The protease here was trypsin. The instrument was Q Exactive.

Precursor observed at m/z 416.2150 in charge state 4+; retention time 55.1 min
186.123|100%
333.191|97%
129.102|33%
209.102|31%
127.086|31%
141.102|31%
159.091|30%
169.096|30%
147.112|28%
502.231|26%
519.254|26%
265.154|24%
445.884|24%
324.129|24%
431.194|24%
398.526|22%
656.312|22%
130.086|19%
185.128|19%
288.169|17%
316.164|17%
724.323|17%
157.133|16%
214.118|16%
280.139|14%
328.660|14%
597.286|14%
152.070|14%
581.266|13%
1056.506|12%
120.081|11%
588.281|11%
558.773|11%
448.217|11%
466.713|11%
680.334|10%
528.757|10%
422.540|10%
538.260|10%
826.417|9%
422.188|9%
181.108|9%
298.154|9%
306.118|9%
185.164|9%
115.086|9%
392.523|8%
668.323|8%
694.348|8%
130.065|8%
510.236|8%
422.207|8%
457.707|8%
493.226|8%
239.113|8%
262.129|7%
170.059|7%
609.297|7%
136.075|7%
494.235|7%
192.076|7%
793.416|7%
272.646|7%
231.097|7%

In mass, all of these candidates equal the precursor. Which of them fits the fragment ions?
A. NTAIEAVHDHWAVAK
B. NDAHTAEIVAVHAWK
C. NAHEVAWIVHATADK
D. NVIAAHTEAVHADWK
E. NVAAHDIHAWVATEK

NVIAAHTEAVHADWK, candidate D. Compare the matched b and y ions: 2 for A, 2 for B, 1 for C, 15 for D and 2 for E.

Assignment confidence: firm
Explained peaks:
y1	147.112
y2	333.191
y3	448.217
y4	519.254
y5	656.312
y5(2+)	328.660
y7	826.417
y9	1056.506
y9(2+)	528.757
y10(2+)	597.286
y10(3+)	398.526
y11(3+)	422.207
y12(2+)	668.323
y12(3+)	445.884
b2	214.118
y1-H2O	129.102
y1-NH3	130.086
y2-NH3	316.164
y3-NH3	431.194
y4-NH3	502.231
y10-H2O(2+)	588.281
a2	186.123
internal IA-CO	157.133
internal AH-CO	181.108
internal IA	185.128
internal AH	209.102
internal TE	231.097
internal HT	239.113
internal AAH	280.139
internal HAD	324.129
W immonium	159.091
y11(3+) isotope	422.540